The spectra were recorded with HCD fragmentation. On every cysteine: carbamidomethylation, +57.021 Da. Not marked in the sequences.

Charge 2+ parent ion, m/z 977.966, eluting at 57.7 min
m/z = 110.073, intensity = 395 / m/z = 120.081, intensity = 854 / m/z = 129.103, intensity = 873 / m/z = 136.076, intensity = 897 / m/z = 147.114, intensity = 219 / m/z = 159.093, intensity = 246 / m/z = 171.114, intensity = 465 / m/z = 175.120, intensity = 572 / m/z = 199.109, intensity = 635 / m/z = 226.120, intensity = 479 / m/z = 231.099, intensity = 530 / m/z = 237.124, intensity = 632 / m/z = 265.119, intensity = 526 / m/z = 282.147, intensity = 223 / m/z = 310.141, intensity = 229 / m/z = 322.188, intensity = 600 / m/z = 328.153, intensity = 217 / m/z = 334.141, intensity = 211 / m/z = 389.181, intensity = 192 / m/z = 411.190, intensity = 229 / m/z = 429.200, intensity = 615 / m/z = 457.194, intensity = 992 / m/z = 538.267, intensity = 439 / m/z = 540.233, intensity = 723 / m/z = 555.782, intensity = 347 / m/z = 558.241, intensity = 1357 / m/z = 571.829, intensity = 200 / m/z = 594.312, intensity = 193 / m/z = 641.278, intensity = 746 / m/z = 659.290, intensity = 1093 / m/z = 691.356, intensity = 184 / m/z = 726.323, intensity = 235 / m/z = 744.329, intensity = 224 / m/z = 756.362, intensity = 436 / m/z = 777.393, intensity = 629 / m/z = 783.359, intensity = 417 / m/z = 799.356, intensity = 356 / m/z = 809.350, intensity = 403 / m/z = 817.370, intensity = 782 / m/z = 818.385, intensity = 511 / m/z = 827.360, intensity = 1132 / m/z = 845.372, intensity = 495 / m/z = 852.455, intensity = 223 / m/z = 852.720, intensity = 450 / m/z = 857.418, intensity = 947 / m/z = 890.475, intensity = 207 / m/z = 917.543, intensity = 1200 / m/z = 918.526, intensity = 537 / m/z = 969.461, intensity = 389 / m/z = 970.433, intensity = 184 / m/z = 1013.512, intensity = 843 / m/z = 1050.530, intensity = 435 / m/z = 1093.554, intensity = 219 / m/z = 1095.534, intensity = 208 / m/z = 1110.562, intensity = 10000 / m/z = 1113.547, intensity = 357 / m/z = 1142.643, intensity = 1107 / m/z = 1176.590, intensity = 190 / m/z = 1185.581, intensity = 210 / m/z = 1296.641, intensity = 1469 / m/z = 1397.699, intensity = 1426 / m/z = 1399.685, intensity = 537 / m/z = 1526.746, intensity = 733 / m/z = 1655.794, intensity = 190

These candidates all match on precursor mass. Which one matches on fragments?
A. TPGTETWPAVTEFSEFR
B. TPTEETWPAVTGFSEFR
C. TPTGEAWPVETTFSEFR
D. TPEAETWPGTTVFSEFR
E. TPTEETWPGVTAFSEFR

E
A count of matched b and y ions gives 4 for A, 15 for B, 5 for C, 5 for D and 17 for E.

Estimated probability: 99%
Ions assigned: {"y1+": 175.12, "y2+": 322.19, "y4+": 538.27, "y6+": 756.36, "y7+": 857.42, "y9+": 1013.51, "y10+": 1110.56, "y10++": 555.78, "y11+": 1296.64, "y12+": 1397.70, "y13+": 1526.75, "y14+": 1655.79, "b2+": 199.11, "b4+": 429.20, "b5+": 558.24, "b6+": 659.29, "b7+": 845.37, "b3-H2O+": 282.15, "b4-H2O+": 411.19, "b5-H2O+": 540.23, "b6-H2O+": 641.28, "b7-H2O+": 827.36, "a2+": 171.11, "p-NH3++": 969.46, "internal TE": 231.10, "internal PTE-H2O": 310.14, "internal PTE": 328.15, "internal PTEE": 457.19, "F immonium": 120.08, "W immonium": 159.09}